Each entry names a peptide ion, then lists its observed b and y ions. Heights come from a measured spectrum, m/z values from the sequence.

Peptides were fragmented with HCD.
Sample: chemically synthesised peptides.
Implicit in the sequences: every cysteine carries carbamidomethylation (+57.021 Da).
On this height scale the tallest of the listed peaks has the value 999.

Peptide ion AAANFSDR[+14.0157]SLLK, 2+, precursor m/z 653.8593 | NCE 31
143.081 539 (b_2), 147.113 539 (y_1), 214.119 270 (b_3),
260.197 390 (y_2), 328.162 190 (b_4), 373.281 40 (y_3),
416.748 30 (y_7++), 460.313 50 (y_4), 467.723 90 (b_9++),
475.230 140 (b_5), 490.282 120 (y_8++), 524.265 60 (b_10++),
547.304 460 (y_9++), 562.262 20 (b_6), 580.807 50 (b_11++),
582.822 999 (y_10++), 618.341 340 (y_11++), 630.430 310 (y_5),
677.289 60 (b_7), 745.457 110 (y_6), 832.489 649 (y_7),
847.406 30 (b_8), 934.438 160 (b_9), 979.557 569 (y_8),
1047.522 609 (b_10), 1093.600 410 (y_9), 1160.606 609 (b_11),
1164.637 270 (y_10)

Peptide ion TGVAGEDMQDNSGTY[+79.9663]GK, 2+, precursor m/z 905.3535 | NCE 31
159.076 420 (b_2), 204.134 410 (y_2), 258.145 999 (b_3),
329.182 380 (b_4), 447.164 160 (y_3), 548.212 320 (y_4),
605.233 549 (y_5), 692.265 410 (y_6), 776.785 170 (y_14++),
806.308 480 (y_7), 921.335 500 (y_8), 1180.434 340 (y_10),
1295.461 460 (y_11), 1481.525 460 (y_13), 1552.562 130 (y_14)

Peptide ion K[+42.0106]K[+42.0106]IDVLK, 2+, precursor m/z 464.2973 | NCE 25
147.113 839 (y_1), 260.197 460 (y_2), 341.218 699 (b_2),
359.265 509 (y_3), 454.302 270 (b_3), 474.292 340 (y_4),
569.329 559 (b_4), 587.376 999 (y_5), 668.398 679 (b_5),
757.482 310 (y_6), 781.482 280 (b_6)

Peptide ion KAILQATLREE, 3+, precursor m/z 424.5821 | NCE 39
148.060 377 (y_1), 200.139 214 (b_2), 277.103 41 (y_2),
313.223 856 (b_3), 426.307 805 (b_4), 433.204 510 (y_3),
546.288 999 (y_4), 554.366 122 (b_5), 572.322 31 (y_10++),
647.336 867 (y_5), 718.373 520 (y_6)

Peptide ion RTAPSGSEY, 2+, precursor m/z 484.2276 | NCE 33
182.081 869 (y_1), 258.156 30 (b_2), 311.124 20 (y_2),
329.193 270 (b_3), 426.246 20 (b_4), 513.278 190 (b_5),
570.299 440 (b_6), 657.331 519 (b_7), 786.374 999 (b_8)

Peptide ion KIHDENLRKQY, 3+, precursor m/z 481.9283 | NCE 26
182.081 40 (y_1), 411.235 40 (y_6++), 475.756 160 (y_7++),
494.272 80 (b_4), 533.270 80 (y_8++), 567.823 120 (b_9++),
601.799 999 (y_9++), 631.852 120 (b_10++), 658.341 559 (y_10++)

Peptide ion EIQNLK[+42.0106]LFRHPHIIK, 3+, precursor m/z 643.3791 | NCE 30
147.113 210 (y_1), 243.134 110 (b_2), 260.197 110 (y_2),
304.200 30 (y_5++), 371.193 20 (b_3), 373.281 80 (y_3),
450.780 40 (y_7++), 485.235 10 (b_4), 510.340 40 (y_4),
524.314 110 (y_8++), 580.856 150 (y_9++), 598.320 30 (b_5),
607.393 200 (y_5), 665.909 450 (y_10++), 722.451 340 (y_11++),
744.452 30 (y_6), 778.428 50 (b_12++), 779.472 939 (y_12++),
843.502 999 (y_13++), 891.512 40 (b_14++), 900.044 10 (y_14++),
900.553 60 (y_7), 1047.621 30 (y_8), 1160.705 30 (y_9)

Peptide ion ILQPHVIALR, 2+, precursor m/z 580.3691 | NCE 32
175.119 70 (y_1), 227.175 160 (b_2), 288.203 20 (y_2),
354.729 230 (y_6++), 355.234 130 (b_3), 359.240 50 (y_3),
403.256 410 (y_7++), 467.285 20 (y_8++), 472.324 160 (y_4),
523.827 50 (y_9++), 571.393 180 (y_5), 688.414 10 (b_6),
708.452 130 (y_6), 805.504 999 (y_7), 933.563 140 (y_8),
1046.647 20 (y_9)

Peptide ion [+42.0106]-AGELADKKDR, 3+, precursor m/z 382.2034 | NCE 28
171.076 20 (b_2), 175.119 90 (y_1), 273.672 80 (y_4++),
290.146 30 (y_2), 300.119 20 (b_3), 331.185 40 (y_5++),
366.704 140 (y_6++), 418.241 70 (y_3), 423.246 350 (y_7++),
487.767 60 (y_8++), 516.278 999 (y_9++), 546.336 80 (y_4),
661.363 100 (y_5), 732.400 120 (y_6), 845.484 40 (y_7)

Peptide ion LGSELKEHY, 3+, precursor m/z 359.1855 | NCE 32
171.113 70 (b_2), 182.081 330 (y_1), 258.145 80 (b_3),
288.642 30 (y_4++), 319.140 999 (y_2), 345.184 90 (y_5++),
387.187 70 (b_4), 409.706 30 (y_6++), 448.183 400 (y_3),
453.222 240 (y_7++), 481.733 190 (y_8++), 500.271 90 (b_5),
576.278 619 (y_4), 689.362 490 (y_5), 818.404 160 (y_6)

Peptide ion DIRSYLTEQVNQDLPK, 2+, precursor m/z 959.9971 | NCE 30
147.113 50 (y_1), 244.166 999 (y_2), 357.250 300 (y_3),
748.399 150 (b_6), 849.446 100 (b_7), 902.484 549 (y_15++),
978.489 150 (b_8), 1106.548 150 (b_9), 1205.616 150 (b_10),
1447.718 100 (b_12), 1562.745 300 (b_13), 1675.829 250 (b_14)

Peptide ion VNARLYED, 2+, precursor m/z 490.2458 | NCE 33
134.045 420 (y_1), 214.119 190 (b_2), 263.087 40 (y_2),
285.156 20 (b_3), 426.151 30 (y_3), 441.257 240 (b_4),
554.341 220 (b_5), 695.336 140 (y_5), 717.404 380 (b_6),
766.373 699 (y_6), 846.447 180 (b_7), 880.416 999 (y_7)